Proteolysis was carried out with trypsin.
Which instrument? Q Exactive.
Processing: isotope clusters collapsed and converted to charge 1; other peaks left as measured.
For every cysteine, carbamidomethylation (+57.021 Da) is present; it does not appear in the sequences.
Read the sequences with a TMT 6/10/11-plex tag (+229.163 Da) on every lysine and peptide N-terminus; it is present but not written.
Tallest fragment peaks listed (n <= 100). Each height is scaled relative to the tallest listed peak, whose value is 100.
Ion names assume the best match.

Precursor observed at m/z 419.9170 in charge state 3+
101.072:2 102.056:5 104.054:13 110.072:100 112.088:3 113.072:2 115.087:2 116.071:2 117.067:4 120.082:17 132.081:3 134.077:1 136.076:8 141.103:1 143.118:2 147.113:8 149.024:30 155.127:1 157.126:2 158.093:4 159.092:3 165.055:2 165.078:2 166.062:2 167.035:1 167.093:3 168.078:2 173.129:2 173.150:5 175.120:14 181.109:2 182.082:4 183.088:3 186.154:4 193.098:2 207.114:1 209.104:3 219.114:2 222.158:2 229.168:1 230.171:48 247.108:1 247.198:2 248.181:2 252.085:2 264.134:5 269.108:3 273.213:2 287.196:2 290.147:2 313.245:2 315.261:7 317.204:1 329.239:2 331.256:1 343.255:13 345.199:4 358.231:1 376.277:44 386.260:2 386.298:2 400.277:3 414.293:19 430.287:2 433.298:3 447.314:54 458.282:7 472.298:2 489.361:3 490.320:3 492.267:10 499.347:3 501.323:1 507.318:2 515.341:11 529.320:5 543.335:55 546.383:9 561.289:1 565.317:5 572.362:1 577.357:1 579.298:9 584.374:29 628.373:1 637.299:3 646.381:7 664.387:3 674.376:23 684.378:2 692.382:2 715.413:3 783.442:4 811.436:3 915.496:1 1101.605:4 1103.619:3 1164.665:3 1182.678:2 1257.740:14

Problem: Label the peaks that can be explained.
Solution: 376.277 [y(1)] | 447.314 [y(2)] | 584.374 [y(3)] | 715.413 [y(4)] | 915.496 [y(6)] | 343.255 [b(1)] | 414.293 [b(2)] | 543.335 [b(3)] | 674.376 [b(4)] | 811.436 [b(5)] | 430.287 [y(2)-NH3] | 315.261 [a(1)] | 386.298 [a(2)] | 515.341 [a(3)] | 646.381 [a(4)] | 783.442 [a(5)] | 1257.740 [precursor] | 181.109 [internal-HA-CO] | 209.104 [internal-HA] | 269.108 [internal-MH] | 102.056 [imm E] | 104.054 [imm M] | 110.072 [imm H] | 230.171 [tag ion]

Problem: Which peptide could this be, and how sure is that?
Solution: LAEMHAK [confident]

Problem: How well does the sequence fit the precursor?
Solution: That is an error of -2.0 ppm, since the calculated m/z is 419.9178.

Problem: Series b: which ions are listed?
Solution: b1, b2, b3, b4 and b5.

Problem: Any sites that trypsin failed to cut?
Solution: None were missed.

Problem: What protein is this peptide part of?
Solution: DNA gyrase subunit B (gyrB, Q0KFR6), residues 661 to 667.